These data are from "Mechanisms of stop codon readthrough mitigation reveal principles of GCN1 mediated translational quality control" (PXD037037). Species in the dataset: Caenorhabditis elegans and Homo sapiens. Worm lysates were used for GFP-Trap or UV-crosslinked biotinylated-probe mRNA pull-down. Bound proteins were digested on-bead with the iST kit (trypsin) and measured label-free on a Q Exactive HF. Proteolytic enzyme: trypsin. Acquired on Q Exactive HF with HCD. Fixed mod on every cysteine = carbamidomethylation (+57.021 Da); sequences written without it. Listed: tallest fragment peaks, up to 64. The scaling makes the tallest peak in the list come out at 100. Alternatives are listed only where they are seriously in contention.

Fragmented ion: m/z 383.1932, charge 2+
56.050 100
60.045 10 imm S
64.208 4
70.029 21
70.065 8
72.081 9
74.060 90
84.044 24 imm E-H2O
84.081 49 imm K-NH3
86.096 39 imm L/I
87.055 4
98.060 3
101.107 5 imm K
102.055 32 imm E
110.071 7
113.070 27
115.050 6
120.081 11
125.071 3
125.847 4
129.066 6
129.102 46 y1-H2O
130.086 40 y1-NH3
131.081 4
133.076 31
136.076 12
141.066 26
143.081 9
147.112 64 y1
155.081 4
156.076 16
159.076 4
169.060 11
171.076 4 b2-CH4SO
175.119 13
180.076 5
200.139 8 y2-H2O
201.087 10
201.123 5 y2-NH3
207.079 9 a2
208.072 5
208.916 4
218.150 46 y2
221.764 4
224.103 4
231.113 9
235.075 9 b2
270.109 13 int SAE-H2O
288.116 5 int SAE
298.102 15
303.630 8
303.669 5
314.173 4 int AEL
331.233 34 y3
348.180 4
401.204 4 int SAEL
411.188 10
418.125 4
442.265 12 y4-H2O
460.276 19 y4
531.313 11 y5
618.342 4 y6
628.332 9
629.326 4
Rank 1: M(ox)SAELAK - 0.99
Modified residues: oxidation on M1 | Molecular formula: C31H56N8O12S | Theoretical neutral mass: 764.3738 Da | Precursor mass error: -2.6 ppm | Protein match: La-related protein 1 (LARP1, Q6PKG0) | Protein positions: 671-677 | Organism: Homo sapiens | Order not fixed by the main ion series: none